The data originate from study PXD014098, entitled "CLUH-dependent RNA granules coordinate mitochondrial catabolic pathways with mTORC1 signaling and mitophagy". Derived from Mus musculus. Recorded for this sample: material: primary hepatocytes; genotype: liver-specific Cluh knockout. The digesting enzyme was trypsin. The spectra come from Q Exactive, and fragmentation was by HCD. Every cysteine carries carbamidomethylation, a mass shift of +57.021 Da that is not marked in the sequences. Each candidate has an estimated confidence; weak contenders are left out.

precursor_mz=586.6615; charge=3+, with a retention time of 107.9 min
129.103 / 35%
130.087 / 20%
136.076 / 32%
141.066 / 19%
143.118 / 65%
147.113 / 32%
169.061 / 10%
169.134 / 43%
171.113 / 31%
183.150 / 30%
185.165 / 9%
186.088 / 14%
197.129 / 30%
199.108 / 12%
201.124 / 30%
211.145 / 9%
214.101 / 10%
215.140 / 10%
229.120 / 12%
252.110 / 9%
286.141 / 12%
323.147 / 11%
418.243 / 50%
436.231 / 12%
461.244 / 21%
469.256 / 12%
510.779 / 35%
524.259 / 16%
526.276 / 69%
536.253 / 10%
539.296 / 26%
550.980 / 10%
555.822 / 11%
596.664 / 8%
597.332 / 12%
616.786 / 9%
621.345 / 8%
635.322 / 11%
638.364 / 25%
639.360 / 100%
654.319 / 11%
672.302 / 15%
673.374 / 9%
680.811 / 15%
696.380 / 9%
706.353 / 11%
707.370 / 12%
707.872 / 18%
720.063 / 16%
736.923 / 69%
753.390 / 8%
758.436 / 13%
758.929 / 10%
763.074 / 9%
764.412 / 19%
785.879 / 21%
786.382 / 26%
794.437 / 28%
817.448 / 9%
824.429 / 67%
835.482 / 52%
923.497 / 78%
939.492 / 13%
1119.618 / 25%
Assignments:
147.113  y1 +K
469.256  y5
526.276  y6 +G
639.360  y7 +I
835.482  y9 +PV
418.243  y9++
736.923  y15++
794.437  y16++ +D
171.113  b2 +GL
286.141  b3 +D
824.429  b8
923.497  b9 +V
510.779  b10++ +P
1119.618  b11 +V
129.103  y1-H2O
130.087  y1-NH3
143.118  a2
169.134  int VP-CO
197.129  int VP
201.124  int LD-CO
229.120  int LD
252.110  int GGH
323.147  int GGHA
539.296  int PARVN(deam)
638.364  int PARVN(deam)V
First choice: GLDPARVN(deam)VPVIGGHAGK
Assignment confidence: good
Chemical formula: C77H128N24O23 | Bonds covered: 9 of 17 | Species: Mus musculus